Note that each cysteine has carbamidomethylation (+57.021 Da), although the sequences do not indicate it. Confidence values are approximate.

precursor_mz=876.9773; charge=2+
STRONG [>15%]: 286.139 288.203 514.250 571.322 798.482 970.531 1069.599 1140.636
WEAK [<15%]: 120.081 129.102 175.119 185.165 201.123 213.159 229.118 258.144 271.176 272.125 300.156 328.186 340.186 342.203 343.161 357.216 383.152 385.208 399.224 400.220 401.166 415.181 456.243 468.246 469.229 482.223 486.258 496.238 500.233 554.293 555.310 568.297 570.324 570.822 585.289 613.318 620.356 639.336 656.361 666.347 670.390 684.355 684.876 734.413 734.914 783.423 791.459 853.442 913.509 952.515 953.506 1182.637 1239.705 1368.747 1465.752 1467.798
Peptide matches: {"GDIVEVAVGDKVPADIR": 0.50, "GDIVEVAVGDKVPADLR": 0.50}
Annotation for the leading candidate:
* 175.12 = y1
* 185.17 = int(IV-28)
* 201.12 = int(DI-28)
* 213.16 = int(IV)
* 229.12 = int(DI)
* 258.14 = a3
* 271.18 = y2-17
* 272.13 = int(VGD)
* 286.14 = b3
* 288.20 = y2
* 300.16 = int(EVA)
* 328.19 = int(DIV)
* 342.20 = int(IVE)
* 343.16 = int(AVGD)
* 357.22 = a4
* 385.21 = b4
* 399.22 = int(VEVA)
* 400.22 = int(VGDK)
* 486.26 = a5
* 496.24 = b5-18
* 514.25 = b5
* 554.29 = y5-17
* 570.82 = y11^2+
* 571.32 = y5
* 613.32 = b6
* 620.36 = y12^2+
* 656.36 = a7
* 666.35 = b7-18
* 670.39 = y6
* 684.36 = b7
* 684.88 = y13^2+
* 734.41 = y14^2+
* 734.91 = y14^2+ isotope
* 783.42 = b8
* 798.48 = y7
* 913.51 = y8
* 952.52 = y9-18
* 953.51 = y9-17
* 970.53 = y9
* 1069.60 = y10
* 1140.64 = y11
* 1182.64 = b12
* 1239.71 = y12
* 1368.75 = y13
* 1465.75 = b15

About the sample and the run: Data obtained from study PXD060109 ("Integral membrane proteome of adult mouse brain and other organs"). The sample is from Mus musculus. Recorded for this sample: genotype: wild type; material: skeletal muscle; extract: integral membrane fraction (carbonate-extracted); time: adult. For digestion, trypsin was used.